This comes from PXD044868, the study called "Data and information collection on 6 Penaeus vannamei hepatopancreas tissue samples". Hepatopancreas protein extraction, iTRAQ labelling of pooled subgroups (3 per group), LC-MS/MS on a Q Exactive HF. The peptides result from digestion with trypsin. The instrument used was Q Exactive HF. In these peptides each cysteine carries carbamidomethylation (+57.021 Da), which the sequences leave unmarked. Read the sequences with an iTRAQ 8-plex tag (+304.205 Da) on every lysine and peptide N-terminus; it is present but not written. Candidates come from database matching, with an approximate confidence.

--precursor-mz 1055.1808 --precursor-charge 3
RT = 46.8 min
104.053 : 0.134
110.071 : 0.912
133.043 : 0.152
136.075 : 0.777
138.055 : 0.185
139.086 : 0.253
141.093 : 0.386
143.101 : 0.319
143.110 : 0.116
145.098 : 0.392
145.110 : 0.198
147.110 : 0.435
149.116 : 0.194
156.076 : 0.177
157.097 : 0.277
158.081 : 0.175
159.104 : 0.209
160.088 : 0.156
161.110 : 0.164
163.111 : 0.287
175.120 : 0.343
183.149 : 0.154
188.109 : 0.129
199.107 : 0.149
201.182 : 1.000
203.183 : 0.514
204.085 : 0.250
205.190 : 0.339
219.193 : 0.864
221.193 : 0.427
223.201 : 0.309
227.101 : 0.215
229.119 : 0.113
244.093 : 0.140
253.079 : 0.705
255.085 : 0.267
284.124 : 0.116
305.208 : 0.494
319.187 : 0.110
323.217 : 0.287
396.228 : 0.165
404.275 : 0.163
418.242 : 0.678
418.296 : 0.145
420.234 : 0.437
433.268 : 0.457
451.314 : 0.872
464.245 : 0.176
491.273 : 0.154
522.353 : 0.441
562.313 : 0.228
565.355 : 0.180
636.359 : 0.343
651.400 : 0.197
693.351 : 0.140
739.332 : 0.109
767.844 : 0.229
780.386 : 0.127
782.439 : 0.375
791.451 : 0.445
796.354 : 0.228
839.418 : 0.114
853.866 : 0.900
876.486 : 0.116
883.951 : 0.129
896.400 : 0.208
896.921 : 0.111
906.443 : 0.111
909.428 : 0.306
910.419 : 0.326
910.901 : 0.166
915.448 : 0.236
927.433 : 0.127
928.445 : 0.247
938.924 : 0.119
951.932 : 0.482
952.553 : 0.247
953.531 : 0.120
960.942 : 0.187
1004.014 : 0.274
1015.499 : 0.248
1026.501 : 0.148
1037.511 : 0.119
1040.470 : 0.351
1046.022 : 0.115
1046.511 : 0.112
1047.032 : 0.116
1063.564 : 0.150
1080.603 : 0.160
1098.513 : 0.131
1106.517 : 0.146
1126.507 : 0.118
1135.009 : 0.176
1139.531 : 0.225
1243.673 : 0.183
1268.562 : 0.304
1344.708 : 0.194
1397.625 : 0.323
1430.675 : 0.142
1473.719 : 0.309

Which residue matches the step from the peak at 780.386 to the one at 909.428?
A residue mass of 129.043, that of glutamate (E), matches the observed gap of 129.042.

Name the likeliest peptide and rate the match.
#1 QEMSEMVEEHGDITYQGIMEAK	very strong

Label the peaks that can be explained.
M immonium 104.053
H immonium 110.071
Y immonium 136.075
b(1) 433.268
y(1) 451.314
y(2) 522.353
b(2) 562.313
y(3) 651.400
b(3) 693.351
b(10)(2+) 767.844
b(4) 780.386
y(4) 782.439
b(11)(2+) 796.354
b(12)(2+) 853.866
y(13)(2+) 883.951
b(5) 909.428
b(13)(2+) 910.419
b(14)-18(2+) 951.932
y(6) 952.553
b(14)(2+) 960.942
b(6) 1040.470
y(7)-17 1063.564
y(7) 1080.603
b(16)(2+) 1106.517
b(17)-17(2+) 1126.507
b(17)(2+) 1135.009
b(7) 1139.531
y(8) 1243.673
b(8) 1268.562
y(9) 1344.708
b(9) 1397.625